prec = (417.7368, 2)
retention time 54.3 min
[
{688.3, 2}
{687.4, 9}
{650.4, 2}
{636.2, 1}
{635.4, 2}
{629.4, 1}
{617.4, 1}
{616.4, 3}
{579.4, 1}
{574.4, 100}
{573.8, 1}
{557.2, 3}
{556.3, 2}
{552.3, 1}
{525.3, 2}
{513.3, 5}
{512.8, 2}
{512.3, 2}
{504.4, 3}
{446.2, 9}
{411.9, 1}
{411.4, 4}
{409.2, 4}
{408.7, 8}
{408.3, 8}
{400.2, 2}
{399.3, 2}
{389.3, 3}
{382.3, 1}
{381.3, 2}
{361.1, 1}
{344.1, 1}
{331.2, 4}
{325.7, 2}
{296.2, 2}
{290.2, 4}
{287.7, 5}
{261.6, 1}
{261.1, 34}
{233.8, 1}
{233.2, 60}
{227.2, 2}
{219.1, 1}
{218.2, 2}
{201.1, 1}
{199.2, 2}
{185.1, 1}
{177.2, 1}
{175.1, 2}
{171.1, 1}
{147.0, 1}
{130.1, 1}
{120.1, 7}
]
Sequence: FLQDLAK (almost certain)
Mods: none
Explained intensity: 73%
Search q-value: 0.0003
Protein match: Histidine kinase/HSP90-like ATPase domain-containing protein (AB1Y20_009262, A0AB34K0Z7)
Residues: 402-408
Measured neutral mass: 833.459 Da
Order not shown by the fragments: A6-K7
Labelled peaks:
  218.2 y(2)
  331.2 y(3)
  446.2 y(4)
  574.4 y(5)
  287.7 y(5) 2+
  687.4 y(6)
  261.1 b(2)
  389.3 b(3)
  504.4 b(4)
  557.2 y(5)-NH3
  233.2 a(2)
  408.3 precursor-H2O 2+

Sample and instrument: Sample source (organism): Prymnesium parvum. Experimental condition: strain: 12B1; material: lyophilized cell pellet; extract: tryptic peptides (urea/SDS lysate). Proteins were subjected to digestion with trypsin. How were the spectra acquired? On Orbitrap Fusion, using CID. Expect fragment mass errors of up to 0.5 m/z.